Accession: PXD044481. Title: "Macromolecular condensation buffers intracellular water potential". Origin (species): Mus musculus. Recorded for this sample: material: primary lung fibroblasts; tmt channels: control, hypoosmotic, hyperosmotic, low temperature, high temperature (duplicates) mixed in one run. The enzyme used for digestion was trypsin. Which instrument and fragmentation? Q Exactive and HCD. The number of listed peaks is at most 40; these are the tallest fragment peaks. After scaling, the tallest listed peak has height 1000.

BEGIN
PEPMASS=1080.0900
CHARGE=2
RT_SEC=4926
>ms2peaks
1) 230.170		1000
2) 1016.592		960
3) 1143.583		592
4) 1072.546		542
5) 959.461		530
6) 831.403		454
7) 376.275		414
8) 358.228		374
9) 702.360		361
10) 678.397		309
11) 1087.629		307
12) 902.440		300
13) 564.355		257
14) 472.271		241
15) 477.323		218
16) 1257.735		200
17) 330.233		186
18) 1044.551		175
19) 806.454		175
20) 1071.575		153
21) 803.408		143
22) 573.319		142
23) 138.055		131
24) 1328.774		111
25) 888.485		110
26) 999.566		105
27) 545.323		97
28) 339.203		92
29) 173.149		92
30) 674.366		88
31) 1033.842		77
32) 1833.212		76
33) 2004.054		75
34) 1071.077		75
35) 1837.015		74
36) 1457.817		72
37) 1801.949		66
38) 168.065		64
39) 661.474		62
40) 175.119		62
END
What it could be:
#1 (+229.16)-QNTEEAGLAPLQNSTK(+229.16) (confidence 99%)
Molecular formula: C86[13C]8H157N23[15N]2O32
Theoretical neutral mass: 2158.1636 Da
Precursor error: +0.9 ppm
Intensity explained: 91%
Backbone bonds with an ion: 14 of 15
Protein match: Cell division cycle protein 16 homolog (Cdc16, Q8R349)
Protein positions: 573-588
Measured neutral mass: 2158.165 Da
Order taken from the database: P10-L11
Fragment matches: 376.275 = y1, 477.323 = y2, 564.355 = y3, 678.397 = y4, 806.454 = y5, 1016.592 = y7, 1087.629 = y8, 1257.735 = y10, 1328.774 = y11, 1457.817 = y12, 1801.949 = y15, 358.228 = b1, 472.271 = b2, 573.319 = b3, 702.360 = b4, 831.403 = b5, 902.440 = b6, 959.461 = b7, 1072.546 = b8, 1143.583 = b9, 999.566 = y7-NH3, 330.233 = a1, 545.323 = a3, 674.366 = a4, 803.408 = a5, 1044.551 = a8, 1071.077 = p-H2O^2+, 1071.575 = p-NH3^2+, 339.203 = internal-PLQ, 230.170 = tag ion